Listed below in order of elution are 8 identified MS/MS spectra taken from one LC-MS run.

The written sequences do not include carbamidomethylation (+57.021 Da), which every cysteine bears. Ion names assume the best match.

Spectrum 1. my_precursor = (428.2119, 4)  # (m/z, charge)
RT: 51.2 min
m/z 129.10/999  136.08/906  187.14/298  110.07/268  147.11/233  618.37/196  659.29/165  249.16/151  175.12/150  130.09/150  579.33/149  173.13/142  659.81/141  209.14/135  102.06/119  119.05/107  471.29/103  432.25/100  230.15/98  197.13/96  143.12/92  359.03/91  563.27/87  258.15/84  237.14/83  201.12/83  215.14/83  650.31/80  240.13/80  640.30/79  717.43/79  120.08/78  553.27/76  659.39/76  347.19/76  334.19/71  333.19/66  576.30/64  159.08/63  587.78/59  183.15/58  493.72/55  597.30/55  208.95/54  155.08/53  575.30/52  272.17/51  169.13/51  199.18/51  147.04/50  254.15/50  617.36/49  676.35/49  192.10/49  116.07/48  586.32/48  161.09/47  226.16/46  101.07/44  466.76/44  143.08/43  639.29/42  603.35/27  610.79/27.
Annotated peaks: 147.11 (y1 +K) | 347.19 (y3 +AE) | 563.27 (y5 +SE) | 676.35 (y6 +L) | 553.27 (y10^2+) | 610.79 (y11^2+ +N[Deamidated]) | 129.10 (y1-H2O) | 130.09 (y1-NH3) | 258.15 (y2-H2O) | 650.31 (y12-H2O^2+) | 102.06 (Imm-E) | 136.08 (Imm-Y)
Peptide candidates:
1. YTKPN[Deamidated]GDKELSEAEK, probability 0.90
Precursor mass error: +1.7 ppm
Protein: Protein O-GlcNAcase (OGA, O60502)
Order not fixed by the main ion series: Y1-P4, G6-E9, S11-E12, A13-E14

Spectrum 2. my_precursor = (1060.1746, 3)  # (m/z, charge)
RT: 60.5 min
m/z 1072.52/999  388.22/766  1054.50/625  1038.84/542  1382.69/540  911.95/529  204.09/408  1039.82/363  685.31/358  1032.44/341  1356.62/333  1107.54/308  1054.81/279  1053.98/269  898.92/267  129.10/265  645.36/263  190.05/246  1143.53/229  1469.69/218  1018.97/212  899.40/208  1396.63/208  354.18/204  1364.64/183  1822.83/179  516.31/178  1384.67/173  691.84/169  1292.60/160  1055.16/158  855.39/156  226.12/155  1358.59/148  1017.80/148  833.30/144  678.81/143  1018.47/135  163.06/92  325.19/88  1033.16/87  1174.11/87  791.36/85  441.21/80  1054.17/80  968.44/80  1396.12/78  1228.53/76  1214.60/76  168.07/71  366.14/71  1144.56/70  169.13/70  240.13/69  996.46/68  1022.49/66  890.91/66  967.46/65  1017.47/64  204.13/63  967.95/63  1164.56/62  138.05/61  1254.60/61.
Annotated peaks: 204.13 (y2 +GK) | 388.22 (y4 +PS) | 516.31 (y5 +K) | 645.36 (y6 +E) | 1072.52 (y11) | 1214.60 (y13 +AA) | 1382.69 (y15 +PA) | 691.84 (y15^2+) | 911.95 (y19^2+) | 190.05 (b1 +[Acetyl]-M[Oxidation]) | 833.30 (b7) | 1032.44 (b9 +KA) | 1356.62 (b12 +PVQ) | 678.81 (b12^2+) | 791.36 (b14^2+ +PQ) | 855.39 (b15^2+ +Q) | 898.92 (b16^2+ +S) | 1018.47 (b19^2+ +PAA) | 1053.98 (b20^2+ +A) | 129.10 (y1-H2O) | 967.46 (y20-NH3^2+) | 968.44 (b9-CH4SO) | 1164.56 (b11-CH4SO) | 1038.84 (parent-CH4SO^3+) | 1054.17 (parent-H2O^3+) | 1054.50 (parent-NH3^3+) | 226.12 (int(QP)) | 240.13 (int(PAA)) | 325.19 (int(PVQ)) | 354.18 (int(QPQ)) | 441.21 (int(PQQS)) | 1018.97 (b19^2+ 13C)
Peptide candidates:
1. [Acetyl]-M[Oxidation]EEGGRDKAPVQPQQSPAAAPGGTDEKPSGK, probability 0.90
Precursor mass error: +0.7 ppm
Protein: 26S proteasome non-ATPase regulatory subunit 2 (PSMD2, Q13200)
Order not fixed by the main ion series: E2-D7, K8-A9, P10-Q12, P13-Q14, P17-A18, P21-D25, P28-S29, G30-K31

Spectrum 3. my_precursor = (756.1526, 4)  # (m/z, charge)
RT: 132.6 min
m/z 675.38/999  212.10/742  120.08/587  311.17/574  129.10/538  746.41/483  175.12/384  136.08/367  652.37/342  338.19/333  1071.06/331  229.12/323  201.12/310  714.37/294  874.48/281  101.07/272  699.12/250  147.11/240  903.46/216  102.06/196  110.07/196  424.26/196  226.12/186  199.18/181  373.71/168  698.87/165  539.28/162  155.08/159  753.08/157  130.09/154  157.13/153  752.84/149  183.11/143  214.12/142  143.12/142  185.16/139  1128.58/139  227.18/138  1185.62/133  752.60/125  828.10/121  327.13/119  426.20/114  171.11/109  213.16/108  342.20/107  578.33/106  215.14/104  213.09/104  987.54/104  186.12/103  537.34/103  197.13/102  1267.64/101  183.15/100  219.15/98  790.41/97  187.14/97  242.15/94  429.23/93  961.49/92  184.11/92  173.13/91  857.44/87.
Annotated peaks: 175.12 (y1 +R) | 578.33 (y5) | 675.38 (y6 +P) | 338.19 (y6^2+) | 746.41 (y7 +A) | 373.71 (y7^2+) | 874.48 (y8 +Q) | 1071.06 (y19^2+) | 714.37 (y19^3+) | 1128.58 (y20^2+ +D) | 790.41 (y21^3+ +L) | 828.10 (y22^3+ +L) | 698.87 (y25^4+ +PNV) | 229.12 (b2 +ID) | 539.28 (b5 +PNV) | 652.37 (b6 +L) | 857.44 (y8-NH3) | 429.23 (y8-NH3^2+) | 201.12 (a2) | 311.17 (int(PNV)) | 327.13 (int(DPN)) | 342.20 (int(LLD)) | 424.26 (int(PNVL)) | 426.20 (int(DPNV)) | 537.34 (int(PNVLL)) | 101.07 (Imm-Q) | 102.06 (Imm-E) | 699.12 (y25^4+ 13C)
Peptide candidates:
1. IDPNVLLDPADEKLLEEEIQAPTSSKR as its M+1 isotope, probability 0.90
Protein: RNA polymerase II-associated factor 1 homolog (PAF1, Q8N7H5)
Order not fixed by the main ion series: I1-D2, P3-V5, P9-I19, T23-K26

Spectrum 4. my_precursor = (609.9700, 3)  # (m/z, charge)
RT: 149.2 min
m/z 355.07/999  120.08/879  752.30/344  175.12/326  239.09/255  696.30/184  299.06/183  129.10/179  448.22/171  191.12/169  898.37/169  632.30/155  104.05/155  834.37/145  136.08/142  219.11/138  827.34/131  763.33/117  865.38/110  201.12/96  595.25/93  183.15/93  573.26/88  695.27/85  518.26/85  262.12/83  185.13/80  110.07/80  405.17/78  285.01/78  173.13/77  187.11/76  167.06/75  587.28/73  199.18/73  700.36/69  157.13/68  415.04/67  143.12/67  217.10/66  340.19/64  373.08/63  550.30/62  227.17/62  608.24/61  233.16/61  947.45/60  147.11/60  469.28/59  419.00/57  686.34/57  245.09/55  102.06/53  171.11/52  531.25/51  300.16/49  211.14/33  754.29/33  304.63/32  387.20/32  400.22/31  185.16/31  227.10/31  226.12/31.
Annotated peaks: 175.12 (y1 +R) | 448.22 (y4 +SGE) | 595.25 (y5 +M[Oxidation]) | 696.30 (y6 +T) | 827.34 (y7 +M) | 898.37 (y8 +A) | 219.11 (b2 +FA) | 405.17 (b4 +AD) | 518.26 (b5 +I) | 531.25 (y5-CH4SO) | 632.30 (y6-CH4SO) | 763.33 (y7-CH4SO) | 834.37 (y8-CH4SO) | 700.36 (b7-H2O) | 191.12 (a2) | 300.16 (int(ADI)) | 102.06 (Imm-E) | 104.05 (Imm-M) | 120.08 (Imm-F)
Peptide candidates:
1. FAADIISVLAMTM[Oxidation]SGER, probability 0.99
Precursor mass error: -1.4 ppm
Protein: 26S proteasome non-ATPase regulatory subunit 2 (PSMD2, Q13200)
Order not fixed by the main ion series: F1-A2, A3-D4, I6-L9, S14-E16

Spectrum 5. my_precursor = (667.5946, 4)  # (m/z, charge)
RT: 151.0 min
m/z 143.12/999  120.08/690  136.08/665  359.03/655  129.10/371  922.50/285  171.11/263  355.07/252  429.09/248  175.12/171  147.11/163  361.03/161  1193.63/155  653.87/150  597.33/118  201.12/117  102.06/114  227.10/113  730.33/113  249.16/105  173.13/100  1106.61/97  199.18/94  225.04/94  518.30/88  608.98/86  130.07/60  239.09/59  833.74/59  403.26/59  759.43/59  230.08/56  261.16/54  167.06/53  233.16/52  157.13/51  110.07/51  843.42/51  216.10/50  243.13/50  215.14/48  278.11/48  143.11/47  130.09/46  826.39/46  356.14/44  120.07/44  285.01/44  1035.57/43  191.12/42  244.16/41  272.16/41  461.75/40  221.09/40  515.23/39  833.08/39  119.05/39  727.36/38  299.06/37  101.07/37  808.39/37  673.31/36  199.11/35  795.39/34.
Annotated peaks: 147.11 (y1 +K) | 403.26 (y4 +AGK) | 759.43 (y7 +NEI) | 922.50 (y8 +Y) | 461.75 (y8^2+) | 1035.57 (y9 +I) | 518.30 (y9^2+) | 1106.61 (y10 +A) | 1193.63 (y11 +S) | 597.33 (y11^2+) | 653.87 (y12^2+ +L) | 608.98 (y16^3+) | 833.08 (y22^3+) | 171.11 (b2 +GI) | 730.33 (b7) | 843.42 (b8 +L) | 129.10 (y1-H2O) | 130.09 (y1-NH3) | 826.39 (b8-NH3) | 808.39 (b15-NH3^2+) | 143.12 (a2) | 173.13 (int(LS-CO)) | 199.11 (int(PE-CO)) | 201.12 (int(LS)) | 215.14 (int(EI-CO)) | 227.10 (int(PE)) | 230.08 (int(ND)) | 243.13 (int(EI)) | 272.16 (int(LSA)) | 278.11 (int(YN)) | 356.14 (int(PEE)) | 102.06 (Imm-E) | 136.08 (Imm-Y)
Peptide candidates:
1. GINDSKDLPEEYLSAIYNEIAGKK, probability 0.90
Precursor mass error: +2.0 ppm
Protein: Brefeldin A-inhibited guanine nucleotide-exchange protein 1 (ARFGEF1, Q9Y6D6)
Order not fixed by the main ion series: G1-I2, N3-D7, P9-Y12, N18-I20, A21-K23

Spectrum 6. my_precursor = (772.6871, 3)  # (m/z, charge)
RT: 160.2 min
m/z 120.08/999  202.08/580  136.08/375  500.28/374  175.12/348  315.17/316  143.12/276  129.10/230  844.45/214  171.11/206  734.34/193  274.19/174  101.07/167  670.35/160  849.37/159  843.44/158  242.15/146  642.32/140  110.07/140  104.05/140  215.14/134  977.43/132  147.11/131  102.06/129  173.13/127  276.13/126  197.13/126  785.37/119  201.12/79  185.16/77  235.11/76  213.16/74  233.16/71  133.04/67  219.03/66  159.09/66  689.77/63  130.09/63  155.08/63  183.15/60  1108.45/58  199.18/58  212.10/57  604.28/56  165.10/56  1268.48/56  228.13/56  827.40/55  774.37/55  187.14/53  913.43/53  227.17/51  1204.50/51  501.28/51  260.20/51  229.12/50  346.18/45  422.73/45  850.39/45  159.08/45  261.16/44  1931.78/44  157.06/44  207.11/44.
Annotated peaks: 175.12 (y1 +R) | 274.19 (y2 +V) | 500.28 (y4 +PE) | 734.34 (y6 +SM[Oxidation]) | 849.37 (y7 +D) | 977.43 (y8 +Q) | 202.08 (b2 +SN) | 315.17 (b3 +I) | 670.35 (y6-CH4SO) | 785.37 (y7-CH4SO) | 1204.50 (y10-CH4SO) | 689.77 (y11-H2O^2+) | 642.32 (b6-H2O) | 187.14 (int(TL-CO)) | 197.13 (int(TL-H2O)) | 199.18 (int(LL-CO)) | 201.12 (int(EV-CO)) | 215.14 (int(TL)) | 227.17 (int(LL)) | 228.13 (int(NI)) | 229.12 (int(EV)) | 233.16 (int(LF-CO)) | 261.16 (int(LF)) | 276.13 (int(FQ)) | 346.18 (int(IMT)) | 101.07 (Imm-Q) | 102.06 (Imm-E) | 104.05 (Imm-M) | 120.08 (Imm-F) | 133.04 (Imm-C(cam))
Peptide candidates:
1. SNIMTLLFQCMQDSM[Oxidation]PEVR, probability 0.99
Precursor mass error: -1.0 ppm
Protein: Transportin-2 (TNPO2, O14787)
Order not fixed by the main ion series: S1-N2, M4-M11, S14-M15, P16-E17

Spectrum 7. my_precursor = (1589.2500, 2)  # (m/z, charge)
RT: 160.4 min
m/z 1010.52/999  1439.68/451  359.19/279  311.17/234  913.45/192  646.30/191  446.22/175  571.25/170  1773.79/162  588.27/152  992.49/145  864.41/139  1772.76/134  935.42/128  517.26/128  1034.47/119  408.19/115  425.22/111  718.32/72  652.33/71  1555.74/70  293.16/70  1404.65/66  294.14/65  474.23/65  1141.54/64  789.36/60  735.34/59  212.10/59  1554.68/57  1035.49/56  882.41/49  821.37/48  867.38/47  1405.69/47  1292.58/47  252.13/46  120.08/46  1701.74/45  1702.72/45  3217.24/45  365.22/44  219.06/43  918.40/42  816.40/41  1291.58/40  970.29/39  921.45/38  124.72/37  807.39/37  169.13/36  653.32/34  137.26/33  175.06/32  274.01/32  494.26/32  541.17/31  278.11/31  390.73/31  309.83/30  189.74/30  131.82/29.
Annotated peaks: 359.19 (y3 +PDK) | 446.22 (y4 +S) | 517.26 (y5 +A) | 646.30 (y6 +E) | 816.40 (y8 +GI) | 913.45 (y9 +P) | 1010.52 (y10 +P) | 1141.54 (y11 +M) | 1439.68 (y14 +PSN) | 1554.68 (y15 +D) | 1701.74 (y16 +F) | 212.10 (b2 +NP) | 311.17 (b3 +V) | 425.22 (b4 +N) | 588.27 (b5 +Y) | 735.34 (b6 +F) | 935.42 (b8 +AE) | 1034.47 (b9 +V) | 1291.58 (b11 +EQ) | 1404.65 (b12 +I) | 992.49 (y10-H2O) | 293.16 (b3-H2O) | 294.14 (b3-NH3) | 408.19 (b4-NH3) | 571.25 (b5-NH3) | 718.32 (b6-NH3) | 789.36 (b7-NH3) | 918.40 (b8-NH3) | 252.13 (int(PPG)) | 278.11 (int(NY)) | 365.22 (int(PPGI)) | 474.23 (int(PVNY)) | 120.08 (Imm-F) | 1292.58 (b11 13C)
Peptide candidates:
1. NPVNYFAEVEQIAFDPSNMPPGIEASPDK as its M+1 isotope, probability 0.90
Protein: Catalase (CAT, P04040)
Order not fixed by the main ion series: N1-P2, A7-E8, E10-Q11, P16-N18, G22-I23, P27-K29

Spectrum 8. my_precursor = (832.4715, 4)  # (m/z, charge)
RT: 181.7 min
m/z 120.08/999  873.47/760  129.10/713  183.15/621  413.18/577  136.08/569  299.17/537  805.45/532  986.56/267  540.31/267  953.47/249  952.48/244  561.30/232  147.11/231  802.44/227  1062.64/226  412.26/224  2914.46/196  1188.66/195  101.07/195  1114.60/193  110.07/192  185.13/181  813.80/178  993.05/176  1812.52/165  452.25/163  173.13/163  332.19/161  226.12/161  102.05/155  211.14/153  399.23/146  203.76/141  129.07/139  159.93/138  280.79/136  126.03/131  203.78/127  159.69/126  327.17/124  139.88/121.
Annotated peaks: 147.11 (y1 +K) | 332.19 (y3 +GQ) | 561.30 (y5 +TQ) | 802.44 (y7 +LQ) | 873.47 (y8 +A) | 986.56 (y9 +L) | 1114.60 (y10 +Q) | 299.17 (b3 +QGL) | 412.26 (b4 +L) | 540.31 (b6 +GA) | 805.45 (b9 +PPA) | 952.48 (b10 +M[Oxidation]) | 129.10 (y1-H2O) | 452.25 (b5-NH3) | 101.07 (a1) | 226.12 (int(GAP)) | 413.18 (int(PPAM[Oxidation]))
Peptide candidates:
1. QGLLGAPPAM[Oxidation]PLLNGPALSTALLQLALQTQGQK, probability 0.90
Precursor mass error: +4.1 ppm
Protein: Ribonucleoprotein PTB-binding 1 (RAVER1, Q8IY67)
Order not fixed by the main ion series: Q1-L3, G5-A6, P7-A9, P11-L23, L27-Q28, T29-Q30, G31-Q32

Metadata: Sample species: Homo sapiens. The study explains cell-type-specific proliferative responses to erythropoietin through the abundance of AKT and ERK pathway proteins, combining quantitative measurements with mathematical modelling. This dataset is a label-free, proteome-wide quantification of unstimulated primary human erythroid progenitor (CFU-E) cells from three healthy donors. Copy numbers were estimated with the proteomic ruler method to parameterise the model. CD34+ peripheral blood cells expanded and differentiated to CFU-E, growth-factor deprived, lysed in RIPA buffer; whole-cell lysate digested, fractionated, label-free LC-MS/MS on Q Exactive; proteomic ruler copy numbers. Experimental condition: strain: primary erythroid progenitor (CFU-E) cells; material: whole cell lysate; clinical group: healthy donor; treatment: unstimulated, growth factor deprived; method: label-free LC-MS/MS, Q Exactive. Proteolytic enzyme: trypsin. Fragmentation: HCD.